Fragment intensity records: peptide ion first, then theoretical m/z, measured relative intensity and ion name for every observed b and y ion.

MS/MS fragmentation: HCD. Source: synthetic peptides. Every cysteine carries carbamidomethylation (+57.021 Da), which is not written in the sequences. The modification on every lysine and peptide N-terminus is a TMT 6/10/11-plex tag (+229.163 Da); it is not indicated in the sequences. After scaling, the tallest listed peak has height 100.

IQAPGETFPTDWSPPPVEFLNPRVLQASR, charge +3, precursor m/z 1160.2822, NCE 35
175.119 24 y1
262.151 3 y2
333.188 3 y3
343.254 62 b1
461.247 3 y4
463.780 12 y8++
471.313 100 b2
520.802 3 y9++
542.350 82 b3
574.331 6 y5
577.344 3 y10++
650.878 18 y11++
673.399 9 y6
696.424 9 b5
813.460 6 y14++
825.467 24 b6
861.986 12 y15++
910.513 74 y16++
926.514 38 b7
954.029 15 y17++
1040.596 3 y9
1047.068 65 y18++
1073.583 47 b8
1153.680 3 y10
1203.632 15 y21++
1271.683 6 b10
1277.166 6 y22++
1327.690 6 y23++
1386.710 32 b11
1573.829 6 b26++
1659.822 6 b13

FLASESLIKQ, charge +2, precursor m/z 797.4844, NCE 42
377.239 100 b1
490.323 56 b2
504.334 56 y2
561.360 44 b3
617.418 19 y3
648.392 21 b4
730.502 11 y4
777.434 39 b5
817.534 21 y5
864.466 72 b6
977.551 28 b7
1090.635 11 b8
1104.646 13 y8

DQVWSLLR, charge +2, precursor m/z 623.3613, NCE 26
175.119 100 y1
288.203 5 y2
345.197 55 b1
401.287 3 y3
473.256 16 b2
488.319 7 y4
572.324 29 b3
674.398 23 y5
758.403 23 b4
773.467 11 y6
845.435 37 b5
901.525 57 y7
958.520 65 b6
1071.604 70 b7

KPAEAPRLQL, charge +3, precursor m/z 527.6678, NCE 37
260.160 6 y2
294.218 100 b1++
342.744 3 b2++
378.263 10 b3++
442.784 46 b4++
478.302 64 b5++
497.788 7 y9++
526.829 6 b6++
587.428 20 b1
604.879 1 b7++
626.398 15 y5
661.421 4 b8++
697.436 28 y6
826.478 12 y7
884.561 2 b4
897.515 12 y8
955.598 3 b5
994.568 82 y9

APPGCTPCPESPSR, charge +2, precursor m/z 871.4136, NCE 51
175.119 88 y1
262.151 5 y2
301.207 100 b1
359.204 45 y3
398.260 15 b2
446.236 77 y4
552.334 16 b4
575.278 4 y5
672.331 45 y6
712.365 8 b5
813.413 3 b6
832.362 10 y7
929.415 38 y8
1030.462 3 y9
1247.514 6 y11
1344.567 4 y12

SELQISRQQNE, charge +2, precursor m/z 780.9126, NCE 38
262.103 18 y2
317.202 39 b1
446.245 66 b2
522.306 42 b7++
559.329 45 b3
650.365 33 b9++
674.322 19 y5
687.387 100 b4
707.386 56 b10++
761.354 36 y6
800.472 45 b5
874.438 24 y7
887.504 30 b6
1002.496 26 y8
1115.580 44 y9
1244.623 23 y10

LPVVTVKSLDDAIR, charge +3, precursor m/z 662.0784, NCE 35
175.119 22 y1
288.203 2 y2
343.254 82 b1
359.240 41 y3
440.307 4 b2
474.267 30 y4
539.375 6 b3
573.838 4 y8++
598.413 9 b7++
623.372 4 y9++
638.444 6 b4
641.929 3 b8++
673.896 12 y10++
698.471 2 b9++
702.378 2 y6
723.430 10 y11++
739.492 3 b5
755.984 24 b10++
772.964 4 y12++
789.410 7 y7
813.498 37 b11++
821.490 100 y13++
838.560 2 b6
849.016 14 b12++
905.558 11 b13++
1146.668 2 y8
1346.784 2 y10

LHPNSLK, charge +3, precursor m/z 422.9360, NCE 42
240.660 5 b2++
343.254 100 b1
346.208 3 b4++
376.276 66 y1
480.313 46 b2
489.360 17 y2
576.392 21 y3
690.435 14 y4
787.488 1 y5

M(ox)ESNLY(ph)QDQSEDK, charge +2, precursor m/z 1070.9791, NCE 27
376.276 100 y1
377.206 15 b1
491.303 22 y2
506.248 23 b2
593.280 7 b3
620.345 7 y3
707.377 11 y4
820.407 13 b5
835.436 53 y5
950.463 14 y6
1063.437 23 b6
1078.521 10 y7
1191.495 4 b7
1306.522 33 b8
1321.551 9 y8
1434.581 9 b9
1548.678 5 y10
1635.710 11 y11
1650.656 4 b11
1764.753 4 y12
1765.682 22 b12

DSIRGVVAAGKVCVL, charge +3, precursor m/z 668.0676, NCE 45
132.102 9 y1
231.170 27 y2
345.197 100 b1
351.211 30 b4++
379.722 19 b5++
391.201 4 y3
429.256 21 b6++
432.229 63 b2
478.790 18 b7++
545.313 39 b3
549.827 11 b9++
578.338 19 b10++
701.414 12 b4
729.445 12 y12++
756.967 6 b11++
829.503 15 y14++
857.504 8 b6
904.549 10 y6
956.573 9 b7
975.586 9 y7
1027.610 7 b8
1046.623 9 y8
1098.647 5 b9
1155.668 21 b10

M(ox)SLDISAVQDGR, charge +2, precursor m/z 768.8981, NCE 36
175.119 11 y1
232.140 100 y2
347.167 4 y3
377.206 6 b1
464.238 2 b2
475.226 5 y4
574.294 3 y5
577.322 1 b3
645.331 6 y6
692.349 12 b4
732.363 12 y7
805.433 3 b5
845.448 49 y8
892.465 3 b6
960.474 9 y9
963.502 6 b7
1062.570 3 b8
1073.559 17 y10
1160.591 22 y11
1305.656 3 b10
1362.677 1 b11

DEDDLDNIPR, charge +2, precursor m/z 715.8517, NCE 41
175.119 30 y1
272.172 57 y2
345.197 31 b1
385.256 11 y3
474.240 14 b2
499.299 99 y4
589.267 39 b3
614.326 6 y5
704.294 100 b4
727.410 34 y6
817.378 16 b5
842.437 19 y7
932.405 81 b6
957.464 6 y8
1046.448 39 b7
1086.506 13 y9
1159.532 2 b8